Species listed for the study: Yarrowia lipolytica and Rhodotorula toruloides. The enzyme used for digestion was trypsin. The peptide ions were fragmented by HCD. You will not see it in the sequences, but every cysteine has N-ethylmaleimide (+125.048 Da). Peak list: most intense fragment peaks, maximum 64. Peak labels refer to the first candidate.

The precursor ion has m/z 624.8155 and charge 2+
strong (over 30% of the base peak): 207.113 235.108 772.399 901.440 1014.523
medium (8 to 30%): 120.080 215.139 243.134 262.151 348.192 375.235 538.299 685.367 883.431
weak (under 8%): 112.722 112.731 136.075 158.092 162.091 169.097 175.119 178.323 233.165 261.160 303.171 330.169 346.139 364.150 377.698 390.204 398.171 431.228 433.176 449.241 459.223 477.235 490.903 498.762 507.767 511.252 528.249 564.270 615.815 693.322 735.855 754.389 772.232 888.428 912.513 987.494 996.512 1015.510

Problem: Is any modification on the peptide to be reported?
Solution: No, none.

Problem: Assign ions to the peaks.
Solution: 120.080 imm. F, 136.075 imm. Y, 158.092 y1-NH3, 175.119 y1, 207.113 a2, 215.139 int LE-CO, 233.165 int FL-CO, 235.108 b2, 243.134 int LE, 261.160 int FL, 262.151 y2, 330.169 int LES, 346.139 int ESF-H2O, 348.192 b3, 364.150 int ESF, 375.235 y3, 377.698 y6-H2O++, 390.204 int FLE, 398.171 int SFY, 449.241 a4, 459.223 b4-H2O, 477.235 b4, 498.762 y8-H2O++, 507.767 y8++, 511.252 int SFYL, 538.299 y4, 564.270 b5, 615.815 prec-H2O++, 685.367 y5, 693.322 b6-H2O, 754.389 y6-H2O, 772.399 y6, 883.431 y7-H2O, 901.440 y7, 996.512 y8-H2O, 1014.523 y8

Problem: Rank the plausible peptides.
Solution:
  SFLESFYLSR (confidence 99%)